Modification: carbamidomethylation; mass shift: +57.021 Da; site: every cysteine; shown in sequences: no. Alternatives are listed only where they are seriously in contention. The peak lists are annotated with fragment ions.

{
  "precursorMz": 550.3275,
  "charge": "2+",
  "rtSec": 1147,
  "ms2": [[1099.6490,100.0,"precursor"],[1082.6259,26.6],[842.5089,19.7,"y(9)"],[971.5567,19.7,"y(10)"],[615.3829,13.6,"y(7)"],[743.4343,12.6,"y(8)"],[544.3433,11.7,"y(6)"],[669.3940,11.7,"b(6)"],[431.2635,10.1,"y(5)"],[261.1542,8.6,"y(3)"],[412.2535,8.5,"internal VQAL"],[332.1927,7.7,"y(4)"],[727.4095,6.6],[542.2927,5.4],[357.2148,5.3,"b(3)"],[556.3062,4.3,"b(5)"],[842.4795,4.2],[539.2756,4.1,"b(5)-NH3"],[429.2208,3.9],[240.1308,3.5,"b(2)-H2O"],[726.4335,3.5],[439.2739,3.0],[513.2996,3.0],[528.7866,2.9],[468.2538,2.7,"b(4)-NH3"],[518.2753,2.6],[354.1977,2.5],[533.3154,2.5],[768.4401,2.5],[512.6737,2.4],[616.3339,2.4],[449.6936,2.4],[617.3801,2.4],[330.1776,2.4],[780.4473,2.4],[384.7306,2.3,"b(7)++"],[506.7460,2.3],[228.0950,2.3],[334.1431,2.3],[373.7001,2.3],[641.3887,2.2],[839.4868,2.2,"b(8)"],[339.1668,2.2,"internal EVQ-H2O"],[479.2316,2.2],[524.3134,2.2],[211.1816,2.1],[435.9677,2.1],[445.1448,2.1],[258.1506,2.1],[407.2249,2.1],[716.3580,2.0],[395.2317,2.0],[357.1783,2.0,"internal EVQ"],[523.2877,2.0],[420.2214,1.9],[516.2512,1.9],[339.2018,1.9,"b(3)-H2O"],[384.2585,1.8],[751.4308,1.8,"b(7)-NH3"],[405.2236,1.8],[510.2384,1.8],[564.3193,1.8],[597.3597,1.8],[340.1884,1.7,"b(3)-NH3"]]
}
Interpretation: KEVQALVAGGK
How sure: high, 99%
Theoretical neutral mass: 1098.6397 Da | Matched intensity: 67% | Cleavages seen: 8 of 10 | Precursor neutral mass: 1098.640 Da

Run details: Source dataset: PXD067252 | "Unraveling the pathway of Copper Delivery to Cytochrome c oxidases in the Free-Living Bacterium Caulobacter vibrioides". This sample is of Caulobacter vibrioides NA1000 origin. Recorded for this sample: strain: NA1000; material: whole cells. Cleavage enzyme: trypsin. Source instrument: timsTOF Pro.